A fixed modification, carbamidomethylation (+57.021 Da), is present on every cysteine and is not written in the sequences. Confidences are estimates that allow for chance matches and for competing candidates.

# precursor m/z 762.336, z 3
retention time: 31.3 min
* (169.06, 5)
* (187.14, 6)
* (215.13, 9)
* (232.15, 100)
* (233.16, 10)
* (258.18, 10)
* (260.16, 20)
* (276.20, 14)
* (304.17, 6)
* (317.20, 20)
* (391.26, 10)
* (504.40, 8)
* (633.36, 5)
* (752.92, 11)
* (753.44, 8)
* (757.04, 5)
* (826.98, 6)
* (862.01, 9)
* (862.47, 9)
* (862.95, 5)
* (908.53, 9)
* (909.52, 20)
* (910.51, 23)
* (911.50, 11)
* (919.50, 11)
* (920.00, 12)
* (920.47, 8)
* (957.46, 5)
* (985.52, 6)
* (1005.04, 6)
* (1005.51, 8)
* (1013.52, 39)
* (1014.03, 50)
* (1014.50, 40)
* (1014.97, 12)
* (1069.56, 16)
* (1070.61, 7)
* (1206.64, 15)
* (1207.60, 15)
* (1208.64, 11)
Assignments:
ion	m/z
y(2) +EK	276.20
y(3) +D	391.26
y(4) +I	504.40
y(5) +E	633.36
y(9)	1069.56
y(10) +H	1206.64
y(15)²⁺	862.01
y(16)²⁺ +D	919.50
y(18)²⁺ +GM	1013.52
b(2) +CV	260.16
b(3) +G	317.20
b(14)²⁺	753.44
b(18)²⁺	1005.51
y(2)-H2O	258.18
y(16)-H2O²⁺	910.51
a(2)	232.15
y(9) isotope	1070.61
First choice: CVGMDAMNSLHSTTFEIDEK (99%)
PTMs: only the fixed ones
Elemental formula: C94H149N25O35S3
Monoisotopic mass: 2283.9810 Da
Matched intensity: 54%
Protein match: Vinylacetyl-CoA Delta-isomerase (Nmar_0207, A9A1Y2)
Residues the ladder does not order: C1-V2, A6-L10, S12-T14, E19-K20

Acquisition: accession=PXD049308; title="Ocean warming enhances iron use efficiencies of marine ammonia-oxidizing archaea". Taxon: Nitrosopumilus maritimus SCM1. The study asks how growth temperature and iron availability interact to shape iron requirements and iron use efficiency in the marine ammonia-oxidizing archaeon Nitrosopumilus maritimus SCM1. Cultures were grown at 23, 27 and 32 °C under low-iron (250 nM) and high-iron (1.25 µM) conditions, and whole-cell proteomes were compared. Mid-exponential cells; proteins extracted by modified bead-beating method, trypsin digested; LC-MS/MS on Dionex nanoLC coupled to Thermo Orbitrap Fusion. Enzymatic digestion was performed using trypsin. The experiment used Orbitrap Fusion as its mass spectrometer. Fragment tolerance: 0.5 m/z.